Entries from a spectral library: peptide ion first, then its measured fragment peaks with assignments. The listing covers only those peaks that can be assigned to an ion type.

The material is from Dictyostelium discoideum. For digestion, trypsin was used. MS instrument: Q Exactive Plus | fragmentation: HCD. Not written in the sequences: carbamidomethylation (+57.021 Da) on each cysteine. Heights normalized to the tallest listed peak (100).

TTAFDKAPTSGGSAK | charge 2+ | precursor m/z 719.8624
- 704.354 ... 100 = y8
- 185.092 ... 83 = b2-18
- 256.129 ... 48 = b3-18
- 775.390 ... 47 = y9
- 129.102 ... 46 = y1-18
- 130.086 ... 20 = y1-17
- 903.497 ... 18 = y10
- 506.255 ... 16 = y6
- 175.107 ... 15 = a2
- 1018.516 ... 14 = y11
- 618.817 ... 13 = y13^2
- 203.102 ... 12 = b2
- 199.107 ... 9 = PT internal
- 147.114 ... 8 = y1
Confidence: near certain

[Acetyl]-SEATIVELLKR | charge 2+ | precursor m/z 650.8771
- 757.491 ... 100 = y6
- 241.082 ... 80 = b2-18
- 971.629 ... 68 = y8
- 870.579 ... 67 = y7
- 413.166 ... 66 = b4-18
- 175.119 ... 66 = y1
- 658.422 ... 62 = y5
- 259.092 ... 49 = b2
- 330.128 ... 46 = b3
- 130.050 ... 44 = b1
- 431.178 ... 36 = b4
- 158.092 ... 15 = y1-17
- 529.385 ... 15 = y4
- 521.832 ... 15 = y9^2
- 187.144 ... 14 = TI-28 internal
- 526.252 ... 13 = b5-18
- 342.203 ... 12 = IVE internal
- 1042.662 ... 12 = y9
- 641.877 ... 11 = precursor-18^2
- 303.215 ... 11 = y2
- 215.139 ... 9 = TI internal
- 642.368 ... 9 = precursor-17^2
- 302.136 ... 8 = a3
- 286.186 ... 8 = y2-17
- 229.118 ... 8 = VE internal
- 173.092 ... 7 = AT internal
- 201.123 ... 7 = VE-28 internal
- 155.083 ... 7 = AT-18 internal
- 197.128 ... 6 = TI-18 internal
Confidence: near certain

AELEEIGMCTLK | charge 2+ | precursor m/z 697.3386
- 709.337 ... 100 = y6
- 201.087 ... 89 = b2
- 173.093 ... 50 = a2
- 822.424 ... 44 = y7
- 243.134 ... 38 = EL internal
- 951.457 ... 37 = y8
- 129.103 ... 31 = y1-18
- 215.140 ... 31 = TL internal
- 147.113 ... 31 = y1
- 314.172 ... 29 = b3
- 1080.508 ... 29 = y9
- 597.304 ... 24 = y10^2
- 685.343 ... 21 = b6
- 572.261 ... 19 = b5
- 521.278 ... 19 = y4
- 443.214 ... 19 = b4
- 688.341 ... 18 = precursor-18^2
- 1193.590 ... 17 = y10
- 372.177 ... 16 = ELE internal
- 130.086 ... 15 = y1-17
- 197.129 ... 15 = TL-18 internal
- 652.319 ... 14 = y5
- 933.456 ... 14 = y8-18
- 361.246 ... 13 = y3
- 260.197 ... 8 = y2
- 171.113 ... 7 = IG internal
- 259.093 ... 7 = EE internal
- 133.043 ... 6 = Imm-C(cam)
Confidence: near certain

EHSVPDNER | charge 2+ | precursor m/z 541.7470
- 630.286 ... 100 = y5
- 816.381 ... 66 = y7
- 267.109 ... 61 = b2
- 249.098 ... 56 = b2-18
- 175.119 ... 28 = y1
- 532.744 ... 27 = precursor-18^2
- 336.133 ... 27 = b3-18
- 435.201 ... 26 = b4-18
- 418.206 ... 26 = y3
- 354.142 ... 9 = b3
- 453.211 ... 8 = b4
Confidence: near certain

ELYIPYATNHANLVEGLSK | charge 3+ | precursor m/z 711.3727
- 807.418 ... 100 = y15^2
- 136.076 ... 48 = Imm-Y
- 215.139 ... 28 = a2
- 243.134 ... 23 = b2
- 406.197 ... 17 = b3
- 501.271 ... 12 = b4-18
- 388.186 ... 12 = b3-18
- 945.489 ... 10 = y17^2
- 234.145 ... 10 = y2
- 129.102 ... 8 = y1-18
- 863.964 ... 8 = y16^2
- 233.128 ... 8 = PY-28 internal
- 173.128 ... 7 = LS-28 internal
- 404.251 ... 6 = y4
- 261.123 ... 6 = PY internal
- 225.124 ... 6 = b2-18
- 147.112 ... 5 = y1
- 519.280 ... 5 = b4
- 201.123 ... 4 = LS internal
- 798.909 ... 4 = y15-17^2
- 677.358 ... 4 = y13^2
- 130.086 ... 4 = y1-17
- 758.894 ... 4 = y14^2
- 332.160 ... 4 = PYA internal
- 286.140 ... 4 = VEG internal
- 930.525 ... 3 = y9
- 216.137 ... 2 = y2-18
- 859.491 ... 2 = y8
- 533.293 ... 2 = y5
- 1067.588 ... 2 = y10
- 798.408 ... 1 = y15-18^2
Confidence: near certain